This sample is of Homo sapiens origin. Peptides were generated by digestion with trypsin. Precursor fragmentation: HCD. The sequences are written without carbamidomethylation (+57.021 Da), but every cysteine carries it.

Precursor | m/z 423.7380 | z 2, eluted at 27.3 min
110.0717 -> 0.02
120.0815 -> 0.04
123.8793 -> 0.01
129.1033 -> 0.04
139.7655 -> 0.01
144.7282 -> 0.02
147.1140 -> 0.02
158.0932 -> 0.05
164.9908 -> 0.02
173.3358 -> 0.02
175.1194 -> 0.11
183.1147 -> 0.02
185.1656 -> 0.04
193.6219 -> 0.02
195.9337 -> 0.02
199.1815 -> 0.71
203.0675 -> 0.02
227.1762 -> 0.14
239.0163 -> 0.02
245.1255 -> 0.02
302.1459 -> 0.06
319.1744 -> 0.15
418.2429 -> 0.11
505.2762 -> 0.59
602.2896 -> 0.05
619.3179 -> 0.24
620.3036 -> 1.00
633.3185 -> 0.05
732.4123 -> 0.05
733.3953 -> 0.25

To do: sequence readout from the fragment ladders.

Taking the precursor at m/z 423.7380 with its charge of 2+, we get a neutral mass of 845.461 Da.

The y-ion series, read from the C-terminus, with a start of 19.018 (water plus a proton):
y1 175.1194: +156.1016 = R
y3 319.1744: +144.0550 = a gap (could be G + S, in either order)
y4 418.2429: +99.0685 = V
y5 505.2762: +87.0333 = S
y6 620.3036: +115.0274 = a mass that would fit D
y7 733.3953: +113.0917 = L/I
From the end of the y ladder to the whole peptide (MH+): 113.07 = L/I

From these steps alone: LL[gap 115.0274]SV[gap 144.0550]R. Each L may be isoleucine.

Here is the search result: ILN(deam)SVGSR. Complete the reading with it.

115.0274: N(deam), 115.027 by calculation
144.0550: GS, 144.053 by calculation
Total: 845.461 Da calculated, 845.461 Da from the precursor.

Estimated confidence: 0.99
Annotation: 175.1194 (y1+ +R), 319.1744 (y3+ +GS), 418.2429 (y4+ +V), 505.2762 (y5+ +S), 620.3036 (y6+ +N(deam)), 733.3953 (y7+ +L), 227.1762 (b2+ +IL), 158.0932 (y1-NH3+), 245.1255 (y2-NH3+), 302.1459 (y3-NH3+), 602.2896 (y6-H2O+), 199.1815 (a2+), 203.0675 (internal N(deam)S)